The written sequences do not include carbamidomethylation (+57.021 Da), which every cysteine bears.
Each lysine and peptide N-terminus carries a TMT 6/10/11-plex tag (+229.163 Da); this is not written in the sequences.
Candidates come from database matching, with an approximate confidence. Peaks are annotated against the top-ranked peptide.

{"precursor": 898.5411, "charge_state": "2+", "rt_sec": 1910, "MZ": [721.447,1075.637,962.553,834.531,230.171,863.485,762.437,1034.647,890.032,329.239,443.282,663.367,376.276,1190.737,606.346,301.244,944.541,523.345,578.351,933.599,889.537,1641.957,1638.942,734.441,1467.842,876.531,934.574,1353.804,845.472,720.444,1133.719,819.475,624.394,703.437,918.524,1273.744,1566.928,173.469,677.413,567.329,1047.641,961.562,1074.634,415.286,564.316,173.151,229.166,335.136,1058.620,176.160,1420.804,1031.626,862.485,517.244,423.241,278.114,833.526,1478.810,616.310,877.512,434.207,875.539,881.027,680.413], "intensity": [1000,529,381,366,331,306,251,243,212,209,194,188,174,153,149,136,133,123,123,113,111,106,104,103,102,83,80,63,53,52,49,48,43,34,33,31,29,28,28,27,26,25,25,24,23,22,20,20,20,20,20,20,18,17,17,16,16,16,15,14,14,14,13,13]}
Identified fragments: 230.17 tag ion, 278.11 int. NY, 301.24 a1, 329.24 b1, 335.14 int. NYG, 376.28 y1, 415.29 a2, 434.21 int. NYGV, 443.28 b2, 523.35 y2, 578.35 a3, 606.35 b3, 624.39 y3, 663.37 b4, 703.44 y4-18, 721.45 y4, 734.44 a5, 762.44 b5, 834.53 y5, 845.47 b6-18, 863.49 b6, 889.54 precursor-18^2+, 890.03 precursor-17^2+, 933.60 y6, 944.54 b7-18, 962.55 b7, 1034.65 y7, 1047.64 a8, 1058.62 b8-17, 1075.64 b8, 1133.72 y8, 1190.74 y9, 1273.74 b10, 1353.80 y10, 1420.80 b11, 1467.84 y11
Peptide call: VNYGVTVLPTFK (0.99)
Modified residues: only the fixed ones
Elemental formula: C80[13C]8H140N16[15N]2O21
Explained intensity: 87%
Source protein: Maltose/maltodextrin-binding periplasmic protein (malE, P0AEX9)
Order not fixed by the main ion series: none

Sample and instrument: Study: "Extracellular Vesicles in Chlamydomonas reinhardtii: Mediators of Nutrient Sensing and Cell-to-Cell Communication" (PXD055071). The origin of the sample is Chlamydomonas reinhardtii. The sample: material: extracellular vesicles from culture medium. The protein sample was treated with trypsin for digestion. Spectra from Orbitrap Fusion, fragmentation method HCD.